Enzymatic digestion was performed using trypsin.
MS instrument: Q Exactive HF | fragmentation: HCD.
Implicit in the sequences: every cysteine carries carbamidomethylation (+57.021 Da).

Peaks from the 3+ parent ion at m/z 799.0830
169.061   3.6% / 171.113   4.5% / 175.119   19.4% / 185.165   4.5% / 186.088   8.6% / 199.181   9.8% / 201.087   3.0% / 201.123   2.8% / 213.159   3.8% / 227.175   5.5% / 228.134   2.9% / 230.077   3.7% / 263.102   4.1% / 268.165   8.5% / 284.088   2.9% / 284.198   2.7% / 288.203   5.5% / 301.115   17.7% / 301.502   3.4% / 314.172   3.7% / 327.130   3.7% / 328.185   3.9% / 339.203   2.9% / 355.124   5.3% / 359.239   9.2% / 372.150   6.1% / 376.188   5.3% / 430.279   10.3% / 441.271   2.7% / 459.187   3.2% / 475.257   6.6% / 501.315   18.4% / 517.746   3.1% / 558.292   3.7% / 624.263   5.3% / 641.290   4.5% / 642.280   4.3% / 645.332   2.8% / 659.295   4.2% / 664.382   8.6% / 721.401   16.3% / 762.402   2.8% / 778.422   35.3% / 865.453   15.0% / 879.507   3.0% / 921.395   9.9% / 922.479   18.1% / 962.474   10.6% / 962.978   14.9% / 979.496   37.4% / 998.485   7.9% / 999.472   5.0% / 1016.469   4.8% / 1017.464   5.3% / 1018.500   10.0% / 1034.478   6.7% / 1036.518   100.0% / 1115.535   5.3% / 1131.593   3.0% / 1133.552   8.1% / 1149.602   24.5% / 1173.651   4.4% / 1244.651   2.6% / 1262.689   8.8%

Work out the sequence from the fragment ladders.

Converting the precursor at m/z 799.0830 (3+) to neutral mass gives 2394.227 Da.

y series from the C-terminal end, starting value H2O + H+ (19.018):
y1 175.119: +156.101 = R
y2 288.203: +113.084 = L/I
y3 359.239: +71.036 = A
y4 430.279: +71.040 = A
y5 501.315: +71.036 = A
y6 664.382: +163.067 = Y
y7 721.401: +57.019 = G
y8 778.422: +57.021 = G
y9 865.453: +87.031 = S
y10 922.479: +57.026 = G
y11 979.496: +57.017 = G
y12 1036.518: +57.022 = G
y13 1149.602: +113.084 = L/I
y14 1262.689: +113.087 = L/I
Last y -> MH+ (whole peptide): 1132.55 = an unread stretch

Reading from the N-terminal end, the b series starts at a proton (1.007):
b2 186.088: +185.081 = a mass that would fit A + N, or G + Q
b3 301.115: +115.027 = D
b4 372.150: +71.035 = A
b5 459.187: +87.037 = S
b7 659.295: +200.108 = a mass that would fit L/I + S, or T + V
b9 921.395: +262.100 = a mass that would fit D + F, or M + M
b10 1034.478: +113.083 = L/I
b11 1133.552: +99.074 = V

Sequence with mass gaps: [185.081 Da]DAS[200.108 Da][262.100 Da]LVLLGGGSGGYAAALR. L = Leu or Ile.

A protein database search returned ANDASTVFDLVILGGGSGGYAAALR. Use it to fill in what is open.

185.081 = AN (calculated 185.080)
200.108 = TV (calculated 200.116)
262.100 = FD (calculated 262.095)
Total: 2394.218 Da calculated, 2394.227 Da from the precursor.

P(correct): 0.99
Fragment assignments: y1 (175.119) | y2 (288.203) | y3 (359.239) | y4 (430.279) | y5 (501.315) | y6 (664.382) | y7 (721.401) | y8 (778.422) | y9 (865.453) | y10 (922.479) | y11 (979.496) | y12 (1036.518) | y13 (1149.602) | y14 (1262.689) | b2 (186.088) | b3 (301.115) | b4 (372.150) | b5 (459.187) | b7 (659.295) | b9 (921.395) | b10 (1034.478) | b11 (1133.552) | y11-17 (962.474) | y12-18 (1018.500) | y13-18 (1131.593) | b2-17 (169.061) | b3-17 (284.088) | b4-17 (355.124) | b7-18 (641.290) | b7-17 (642.280) | b10-18 (1016.469) | b11-18 (1115.535) | int(LG) (171.113) | int(LV-28) (185.165) | int(IL-28) (199.181) | int(TV) (201.123) | int(LV) (213.159) | int(IL) (227.175) | int(LGG) (228.134) | int(ND) (230.077) | int(FD) (263.102) | int(ILG) (284.198) | int(DLV) (328.185) | int(FDL) (376.188) | int(DLVI) (441.271) | int(VFDL) (475.257) | b10-18+i (1017.464)